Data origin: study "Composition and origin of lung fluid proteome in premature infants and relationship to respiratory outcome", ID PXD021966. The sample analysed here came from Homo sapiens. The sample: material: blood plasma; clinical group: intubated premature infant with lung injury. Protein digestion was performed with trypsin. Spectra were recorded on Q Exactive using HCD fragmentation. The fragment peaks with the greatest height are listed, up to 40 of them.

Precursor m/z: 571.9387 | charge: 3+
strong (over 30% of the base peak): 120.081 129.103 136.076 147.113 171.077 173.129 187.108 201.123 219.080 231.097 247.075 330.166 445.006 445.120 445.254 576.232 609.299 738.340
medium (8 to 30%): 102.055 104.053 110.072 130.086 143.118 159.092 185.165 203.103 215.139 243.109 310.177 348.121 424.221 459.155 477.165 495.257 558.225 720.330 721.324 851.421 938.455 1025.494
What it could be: {"DMTEVISSLENANYK": "99%"}
Theoretical neutral mass: 1712.7927 Da | Explained intensity: 60% | Backbone bonds with an ion: 13 of 14 | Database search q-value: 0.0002 | Species: Homo sapiens | Order taken from the database: D1-M2
Fragment matches:
  147.11 y1 +K
  310.18 y2 +Y
  424.22 y3 +N
  495.26 y4 +A
  609.30 y5 +N
  738.34 y6 +E
  851.42 y7 +L
  938.46 y8 +S
  1025.49 y9 +S
  247.08 b2 +DM
  348.12 b3 +T
  477.17 b4 +E
  576.23 b5 +V
  129.10 y1-18
  130.09 y1-17
  720.33 y6-18
  721.32 y6-17
  459.16 b4-18
  558.23 b5-18
  219.08 a2
  173.13 IS-28 internal
  201.12 IS internal
  203.10 TE-28 internal
  231.10 TE internal
  330.17 TEV internal
  102.06 imm E
  104.05 imm M
  136.08 imm Y